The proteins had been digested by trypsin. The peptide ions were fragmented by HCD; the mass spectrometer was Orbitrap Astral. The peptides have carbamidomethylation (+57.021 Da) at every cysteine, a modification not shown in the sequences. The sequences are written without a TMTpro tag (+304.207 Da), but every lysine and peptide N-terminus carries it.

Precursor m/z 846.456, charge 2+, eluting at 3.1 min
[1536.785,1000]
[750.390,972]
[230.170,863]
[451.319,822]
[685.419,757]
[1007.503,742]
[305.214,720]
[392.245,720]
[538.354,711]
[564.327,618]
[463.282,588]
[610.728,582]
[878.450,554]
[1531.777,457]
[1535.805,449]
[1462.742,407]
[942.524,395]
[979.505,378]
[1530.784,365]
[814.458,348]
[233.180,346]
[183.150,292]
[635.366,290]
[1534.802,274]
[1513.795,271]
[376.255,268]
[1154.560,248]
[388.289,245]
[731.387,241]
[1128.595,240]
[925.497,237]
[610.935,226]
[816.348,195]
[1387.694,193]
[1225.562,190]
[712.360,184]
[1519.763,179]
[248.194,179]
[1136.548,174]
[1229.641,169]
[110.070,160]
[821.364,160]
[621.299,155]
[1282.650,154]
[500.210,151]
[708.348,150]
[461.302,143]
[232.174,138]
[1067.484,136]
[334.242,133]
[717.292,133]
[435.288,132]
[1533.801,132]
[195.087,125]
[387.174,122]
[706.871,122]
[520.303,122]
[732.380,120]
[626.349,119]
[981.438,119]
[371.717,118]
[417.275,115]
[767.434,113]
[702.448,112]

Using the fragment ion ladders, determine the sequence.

At charge 2+, a precursor m/z of 846.456 gives a neutral mass of 1690.897 Da.

y series | from C-terminus | start H2O + H+ (19.018):
y1 451.319: +432.301 = K(+304.21)
y2 538.354: +87.035 = S
y3 685.419: +147.065 = F
y4 814.458: +129.039 = E
y5 942.524: +128.066 = Q
y 1128.595: +186.071 = a gap that may be W, or A + D, or E + G (this step gives no order)
y 1229.641: +101.046 = T
Going from the last y ion to the whole peptide (MH+): 462.26 = a gap that may be A + S, or G + T, after taking off the terminal +304.21 (this step gives no order)

b-ion ladder, read starting at the N-terminus, from a single proton (1.007):
b1 392.245: +391.238 = S with the terminal +304.21
b2 463.282: +71.037 = A
b3 564.327: +101.045 = T
b4 635.366: +71.039 = A
b5 750.390: +115.024 = D
b6 878.450: +128.060 = Q
b7 1007.503: +129.053 = E
b8 1154.560: +147.057 = F
The last b ion falls 519.33 short of MH+ minus water, which corresponds to a gap that may be K(+304.21) + S (this step gives no order)

The peptide comes out as SATADQEFSK, calculated mass 1690.902 Da.

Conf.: 0.99
Labelled peaks:
y1: 451.319
y2: 538.354
y3: 685.419
y4: 814.458
y5: 942.524
y7: 1128.595
y8: 1229.641
b1: 392.245
b2: 463.282
b3: 564.327
b4: 635.366
b5: 750.390
b6: 878.450
b7: 1007.503
b8: 1154.560
y5-17: 925.497
y9-18: 1282.650
b5-18: 732.380
b8-18: 1136.548
a2: 435.288
a7: 979.505
intact tag: 305.214